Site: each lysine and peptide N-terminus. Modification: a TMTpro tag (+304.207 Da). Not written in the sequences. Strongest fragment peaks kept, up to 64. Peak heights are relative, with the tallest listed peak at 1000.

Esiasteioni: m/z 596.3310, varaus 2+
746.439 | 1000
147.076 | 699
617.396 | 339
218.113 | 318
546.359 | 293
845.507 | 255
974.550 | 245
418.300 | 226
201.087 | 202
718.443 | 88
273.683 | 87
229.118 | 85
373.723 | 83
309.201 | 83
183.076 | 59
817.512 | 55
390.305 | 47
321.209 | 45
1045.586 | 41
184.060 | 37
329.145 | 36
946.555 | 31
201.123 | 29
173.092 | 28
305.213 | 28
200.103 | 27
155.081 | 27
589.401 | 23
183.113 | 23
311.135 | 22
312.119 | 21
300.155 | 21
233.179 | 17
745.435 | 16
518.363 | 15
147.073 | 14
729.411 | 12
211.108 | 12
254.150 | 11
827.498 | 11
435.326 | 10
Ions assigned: 147.076 y1 +Q | 218.113 y2 +A | 418.300 b1 +I | 546.359 b2 +Q | 617.396 b3 +A | 746.439 b4 +E | 845.507 b5 +V | 974.550 b6 +E | 1045.586 b7 +A | 200.103 y2-H2O | 201.087 y2-NH3 | 329.145 y3-H2O | 729.411 b4-NH3 | 827.498 b5-H2O | 390.305 a1 | 518.363 a2 | 589.401 a3 | 718.443 a4 | 817.512 a5 | 946.555 a6 | 201.123 internal EV-CO | 211.108 internal EV-H2O | 229.118 internal EV | 300.155 internal AEV | 305.213 intact tag
Interpretation: IQAEVEAQ, very high
Mods: only the fixed ones | Calculated monoisotopic mass: 1190.6468 Da | Error: +0.6 ppm | Explained intensity: 88% | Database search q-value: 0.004 | Organism: Mus musculus | Measured neutral mass: 1190.647 Da | Peptide ends: one end was not made by the enzyme

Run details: The sample comes from Mus musculus. Digestion: trypsin. Ions fragmented via HCD.